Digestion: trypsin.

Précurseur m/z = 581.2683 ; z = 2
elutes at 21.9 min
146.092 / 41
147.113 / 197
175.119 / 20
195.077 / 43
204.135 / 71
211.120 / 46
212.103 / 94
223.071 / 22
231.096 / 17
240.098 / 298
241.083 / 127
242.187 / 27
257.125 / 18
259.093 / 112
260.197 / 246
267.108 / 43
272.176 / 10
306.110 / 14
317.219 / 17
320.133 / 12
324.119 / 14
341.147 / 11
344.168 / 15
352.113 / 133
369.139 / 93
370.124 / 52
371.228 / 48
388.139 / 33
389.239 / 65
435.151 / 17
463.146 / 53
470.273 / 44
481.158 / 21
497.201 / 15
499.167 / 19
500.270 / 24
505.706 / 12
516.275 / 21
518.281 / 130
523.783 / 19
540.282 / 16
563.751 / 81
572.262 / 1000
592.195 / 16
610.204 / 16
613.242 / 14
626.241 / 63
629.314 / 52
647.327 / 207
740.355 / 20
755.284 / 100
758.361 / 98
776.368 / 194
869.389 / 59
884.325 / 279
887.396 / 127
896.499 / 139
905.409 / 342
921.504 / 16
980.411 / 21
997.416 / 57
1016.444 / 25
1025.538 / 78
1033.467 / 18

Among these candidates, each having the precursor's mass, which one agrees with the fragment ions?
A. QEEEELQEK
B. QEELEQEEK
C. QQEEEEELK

Option C. Totals of matched b and y ions: 2 for A, 2 for B and 9 for C.

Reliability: 99%
Peak identities: 147.11 y1, 231.10 int. EE-CO, 240.10 b2-NH3, 241.08 int. EE-H2O, 242.19 y2-H2O, 257.13 b2, 259.09 int. EE, 260.20 y2, 369.14 b3-NH3, 370.12 int. EEE-H2O, 371.23 y3-H2O, 388.14 int. EEE, 389.24 y3, 497.20 b4-H2O, 500.27 y4-H2O, 518.28 y4, 572.26 precursor-H2O++, 626.24 b5-H2O, 629.31 y5-H2O, 647.33 y5, 755.28 b6-H2O, 758.36 y6-H2O, 776.37 y6, 884.33 b7-H2O, 887.40 y7-H2O, 905.41 y7, 997.42 b8-H2O, 1016.44 y8-NH3, 1033.47 y8